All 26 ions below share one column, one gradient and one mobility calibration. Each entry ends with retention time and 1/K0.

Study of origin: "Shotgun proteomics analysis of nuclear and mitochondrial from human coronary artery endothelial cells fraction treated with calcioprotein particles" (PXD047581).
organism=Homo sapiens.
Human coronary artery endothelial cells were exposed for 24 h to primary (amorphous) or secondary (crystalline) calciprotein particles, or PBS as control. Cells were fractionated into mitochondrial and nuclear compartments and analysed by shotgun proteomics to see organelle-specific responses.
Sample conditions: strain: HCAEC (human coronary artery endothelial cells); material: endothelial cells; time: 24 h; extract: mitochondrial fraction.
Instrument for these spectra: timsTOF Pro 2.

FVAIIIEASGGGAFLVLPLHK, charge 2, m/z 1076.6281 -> 1/K0 1.334, RT 51.6 min
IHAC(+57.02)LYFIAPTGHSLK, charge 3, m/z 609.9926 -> 1/K0 0.915, RT 28.8 min
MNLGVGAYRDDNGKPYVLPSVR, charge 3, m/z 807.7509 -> 1/K0 1.004, RT 30.8 min
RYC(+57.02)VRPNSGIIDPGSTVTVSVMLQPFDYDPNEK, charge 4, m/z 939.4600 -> 1/K0 0.929, RT 45.3 min
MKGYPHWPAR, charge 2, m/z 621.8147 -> 1/K0 0.921, RT 11.7 min
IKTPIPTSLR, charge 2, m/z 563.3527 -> 1/K0 0.927, RT 20.3 min
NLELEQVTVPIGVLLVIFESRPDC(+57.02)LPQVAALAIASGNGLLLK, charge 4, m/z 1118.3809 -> 1/K0 1.318, RT 54.6 min
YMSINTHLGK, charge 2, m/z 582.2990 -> 1/K0 0.920, RT 15.7 min
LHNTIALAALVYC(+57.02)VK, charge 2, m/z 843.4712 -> 1/K0 1.093, RT 39.9 min
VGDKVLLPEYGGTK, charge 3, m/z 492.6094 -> 1/K0 0.823, RT 21.0 min
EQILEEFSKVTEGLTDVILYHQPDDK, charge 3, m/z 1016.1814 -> 1/K0 1.203, RT 52.4 min
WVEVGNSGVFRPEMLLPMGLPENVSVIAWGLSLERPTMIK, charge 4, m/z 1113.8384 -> 1/K0 1.200, RT 53.4 min
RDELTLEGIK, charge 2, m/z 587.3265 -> 1/K0 0.908, RT 19.6 min
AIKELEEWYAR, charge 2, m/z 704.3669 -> 1/K0 1.013, RT 26.1 min
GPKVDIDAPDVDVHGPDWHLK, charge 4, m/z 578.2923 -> 1/K0 0.856, RT 30.8 min
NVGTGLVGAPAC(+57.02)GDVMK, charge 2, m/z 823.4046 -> 1/K0 1.051, RT 26.7 min
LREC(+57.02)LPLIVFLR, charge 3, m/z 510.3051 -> 1/K0 0.820, RT 46.3 min
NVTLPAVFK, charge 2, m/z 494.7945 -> 1/K0 0.807, RT 32.9 min
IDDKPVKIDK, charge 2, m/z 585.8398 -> 1/K0 0.900, RT 8.7 min
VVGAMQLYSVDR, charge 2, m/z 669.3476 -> 1/K0 0.969, RT 27.5 min
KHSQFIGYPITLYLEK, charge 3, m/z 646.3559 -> 1/K0 0.839, RT 36.8 min
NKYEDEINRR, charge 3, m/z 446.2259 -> 1/K0 0.753, RT 8.1 min
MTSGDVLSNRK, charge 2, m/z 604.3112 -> 1/K0 0.951, RT 9.1 min
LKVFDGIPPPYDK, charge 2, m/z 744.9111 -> 1/K0 1.043, RT 30.0 min
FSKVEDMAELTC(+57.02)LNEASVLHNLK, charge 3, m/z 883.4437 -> 1/K0 1.122, RT 41.4 min
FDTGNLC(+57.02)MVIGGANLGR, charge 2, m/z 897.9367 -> 1/K0 1.110, RT 42.4 min